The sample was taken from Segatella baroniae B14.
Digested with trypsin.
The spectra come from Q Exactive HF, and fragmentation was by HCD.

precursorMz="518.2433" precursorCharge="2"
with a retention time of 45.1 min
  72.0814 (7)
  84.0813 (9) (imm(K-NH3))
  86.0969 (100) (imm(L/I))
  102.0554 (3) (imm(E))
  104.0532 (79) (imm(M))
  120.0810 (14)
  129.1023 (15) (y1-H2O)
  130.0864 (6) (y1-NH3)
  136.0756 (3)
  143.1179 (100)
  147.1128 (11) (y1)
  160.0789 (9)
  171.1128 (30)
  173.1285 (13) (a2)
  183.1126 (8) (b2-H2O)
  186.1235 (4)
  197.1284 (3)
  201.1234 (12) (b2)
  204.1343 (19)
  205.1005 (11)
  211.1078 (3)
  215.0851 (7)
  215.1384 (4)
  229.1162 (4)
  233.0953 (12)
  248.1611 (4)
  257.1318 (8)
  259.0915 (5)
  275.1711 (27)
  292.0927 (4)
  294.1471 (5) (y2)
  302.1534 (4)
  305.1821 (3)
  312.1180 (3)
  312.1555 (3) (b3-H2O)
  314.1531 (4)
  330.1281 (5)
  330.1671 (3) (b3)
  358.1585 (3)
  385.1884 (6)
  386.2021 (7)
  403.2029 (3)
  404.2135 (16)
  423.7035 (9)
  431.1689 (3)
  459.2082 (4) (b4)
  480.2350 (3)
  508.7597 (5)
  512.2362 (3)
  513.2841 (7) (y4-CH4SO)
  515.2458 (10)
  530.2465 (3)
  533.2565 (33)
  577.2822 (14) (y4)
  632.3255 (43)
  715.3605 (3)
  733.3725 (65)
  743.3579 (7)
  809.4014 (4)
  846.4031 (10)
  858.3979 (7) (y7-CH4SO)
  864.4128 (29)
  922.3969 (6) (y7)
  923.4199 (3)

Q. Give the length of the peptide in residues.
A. 8 residues long.

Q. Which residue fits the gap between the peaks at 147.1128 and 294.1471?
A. The peaks are 147.0343 apart, matching methionine (M) with oxidation with residue mass 147.0354.

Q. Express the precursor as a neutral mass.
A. Subtract 1.00728 from the m/z and multiply the result by 2: 1034.472 Da.

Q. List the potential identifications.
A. ISEEPWM(ox)K
How sure: 99%
Lower-ranked matches: nothing close
Another precursor seems to contribute: GLMTVEEAGK (2+), giving 171.11 (b2) | 204.13 (y2) | 275.17 (y3) | 302.15 (b3) | 403.20 (b4) | 404.21 (y4) | 533.26 (y5) | 632.33 (y6) | 733.37 (y7) | 864.41 (y8)